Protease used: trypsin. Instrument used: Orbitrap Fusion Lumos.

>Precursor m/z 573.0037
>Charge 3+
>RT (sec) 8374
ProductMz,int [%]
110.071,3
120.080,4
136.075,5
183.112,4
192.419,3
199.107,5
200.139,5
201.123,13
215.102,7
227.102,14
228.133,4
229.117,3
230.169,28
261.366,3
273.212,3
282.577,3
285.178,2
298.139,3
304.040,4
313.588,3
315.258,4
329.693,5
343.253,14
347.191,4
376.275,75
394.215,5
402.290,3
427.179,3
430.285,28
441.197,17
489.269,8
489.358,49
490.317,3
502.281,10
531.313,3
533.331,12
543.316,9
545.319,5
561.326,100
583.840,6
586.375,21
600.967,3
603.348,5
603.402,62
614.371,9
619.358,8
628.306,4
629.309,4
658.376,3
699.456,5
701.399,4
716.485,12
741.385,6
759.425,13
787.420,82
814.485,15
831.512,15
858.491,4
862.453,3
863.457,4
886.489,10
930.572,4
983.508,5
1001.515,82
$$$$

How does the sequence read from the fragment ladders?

For the precursor at m/z 573.0037 in charge state 3+, the neutral mass is 1715.989 Da.

Beginning at water plus a proton (19.018), read the y ions from the C-terminus:
y1 376.275: +357.257 = K(+229.16)
y2 489.358: +113.083 = L/I
y3 603.402: +114.044 = N
y4 716.485: +113.083 = L/I
y5 831.512: +115.027 = D
y6 930.572: +99.060 = V
From the final y ion to the full peptide (MH+): 786.42 = an unresolved gap

b ladder, starting at 1.007 for a proton, read from the N-terminus:
b1 343.253: +342.246 = L/I with the terminal +229.16
b2 430.285: +87.032 = S
b3 561.326: +131.041 = M
b4 658.376: +97.050 = P
b5 787.420: +129.044 = E
b6 886.489: +99.069 = V
b7 1001.515: +115.026 = D

Sequence matched: (tmt)-ISMPEVDLNLK(tmt) (theoretical mass 1715.990 Da). The masses do not tell L from I, so that choice is not read from the ladders.

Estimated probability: 99%
Ions assigned: 199.107 internal PE-CO; 200.139 internal LN-CO; 201.123 internal EV-CO; 215.102 internal VD; 227.102 internal PE; 228.133 internal LN; 229.117 internal EV; 230.169 intact tag; 315.258 a1; 343.253 b1; 376.275 y1; 402.290 a2; 430.285 b2; 441.197 internal PEVD; 489.358 y2; 533.331 a3; 543.316 b3-H2O; 561.326 b3; 586.375 y3-NH3; 603.402 y3; 658.376 b4; 699.456 y4-NH3; 716.485 y4; 759.425 a5; 787.420 b5; 814.485 y5-NH3; 831.512 y5; 858.491 a6; 886.489 b6; 930.572 y6; 983.508 b7-H2O; 1001.515 b7